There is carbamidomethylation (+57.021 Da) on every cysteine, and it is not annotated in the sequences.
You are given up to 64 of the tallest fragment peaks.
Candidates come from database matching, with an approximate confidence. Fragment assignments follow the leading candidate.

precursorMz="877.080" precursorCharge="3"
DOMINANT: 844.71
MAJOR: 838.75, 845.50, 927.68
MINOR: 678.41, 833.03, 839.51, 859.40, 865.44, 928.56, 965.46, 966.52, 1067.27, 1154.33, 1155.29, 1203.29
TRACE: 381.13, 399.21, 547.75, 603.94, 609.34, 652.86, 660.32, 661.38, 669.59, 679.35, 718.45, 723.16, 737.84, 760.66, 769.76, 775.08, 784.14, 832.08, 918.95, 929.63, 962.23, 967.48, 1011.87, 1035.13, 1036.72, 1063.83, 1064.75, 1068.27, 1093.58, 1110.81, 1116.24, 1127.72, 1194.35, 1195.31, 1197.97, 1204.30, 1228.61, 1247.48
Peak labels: 965.46 = y9, 1093.58 = y10, 927.68 = y18 2+, 1116.24 = y21 2+, 1203.29 = y23 2+, 833.03 = b16 2+, 962.23 = y19-H3PO4 2+, 1110.81 = y22-H3PO4 2+, 1154.33 = y23-H3PO4 2+, 678.41 = b7-H3PO4, 669.59 = b14-H3PO4 2+, 784.14 = b16-H3PO4 2+, 844.71 = precursor-H3PO4 3+, 679.35 = b7-H3PO4 isotope, 966.52 = y9 isotope
Suggested sequence: HSSSPLS[+79.9663]PGGPTHLTKPTTTSSSER, leaning, 70%; else HSSSPLSPGGPT[+79.9663]HLTKPTTTSSSER, doubtful, 15%
Same sequence; the site is what is uncertain.
Neutral mass: 2628.218 Da

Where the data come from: Sample species: Homo sapiens. Experimental condition: strain: MCF-7; material: cells; extract: immunoprecipitate, in-gel trypsin digest. The proteins underwent trypsin digestion. Expect fragment mass errors of up to 0.5 m/z.